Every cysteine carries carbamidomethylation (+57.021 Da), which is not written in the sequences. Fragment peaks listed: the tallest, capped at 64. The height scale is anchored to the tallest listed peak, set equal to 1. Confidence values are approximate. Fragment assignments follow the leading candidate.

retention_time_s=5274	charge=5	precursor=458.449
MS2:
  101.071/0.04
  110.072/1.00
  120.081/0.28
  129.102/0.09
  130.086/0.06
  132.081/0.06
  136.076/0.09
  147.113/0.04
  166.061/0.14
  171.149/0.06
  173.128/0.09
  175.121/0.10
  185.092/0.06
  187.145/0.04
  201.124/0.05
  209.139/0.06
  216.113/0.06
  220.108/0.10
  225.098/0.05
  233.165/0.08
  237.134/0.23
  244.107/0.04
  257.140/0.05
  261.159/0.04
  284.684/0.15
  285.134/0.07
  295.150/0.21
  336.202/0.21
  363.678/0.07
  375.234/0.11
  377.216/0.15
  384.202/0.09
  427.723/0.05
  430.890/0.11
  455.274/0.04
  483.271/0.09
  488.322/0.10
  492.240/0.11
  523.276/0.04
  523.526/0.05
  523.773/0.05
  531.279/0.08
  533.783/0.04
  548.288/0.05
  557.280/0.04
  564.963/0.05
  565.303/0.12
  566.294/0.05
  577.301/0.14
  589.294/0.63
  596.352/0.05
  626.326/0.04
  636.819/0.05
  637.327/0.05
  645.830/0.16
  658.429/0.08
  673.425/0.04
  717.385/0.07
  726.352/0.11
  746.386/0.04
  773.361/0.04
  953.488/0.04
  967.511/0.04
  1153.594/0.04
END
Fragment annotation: 175.121 y1; 377.216 y3; 492.240 y4; 589.294 y5; 295.150 y5^2; 726.352 y6; 363.678 y6^2; 533.783 y9^2; 1153.594 y10; 577.301 y10^2; 645.830 y11^2; 430.890 y11^3; 531.279 y14^3; 564.963 y15^3; 336.202 b3; 483.271 b4; 596.352 b5; 636.819 y11-18^2; 171.149 a2; 455.274 a4; 173.128 int. TV-28; 201.124 int. TV; 209.139 int. VH-28; 225.098 int. HS; 233.165 int. FL-28; 237.134 int. VH; 257.140 int. HF-28; 261.159 int. FL; 285.134 int. HF; 384.202 int. VHF; 110.072 imm. H; 120.081 imm. F; 637.327 y11-18^2 iso1
First choice: VVHFLTTTVHSLNIHPDTTR (prob. 0.95)
Molecular formula: C102H162N30O30; Theoretical neutral mass: 2287.2073 Da; Share of listed intensity explained: 70%; Bonds covered: 12 of 19; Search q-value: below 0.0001; Taxon: Mus musculus; Stretches of unproven order: V1-H3, T7-V9, L12-I14

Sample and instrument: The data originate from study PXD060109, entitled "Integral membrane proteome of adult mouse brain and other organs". Sample source (organism): Mus musculus. Peptides were generated by digestion with trypsin.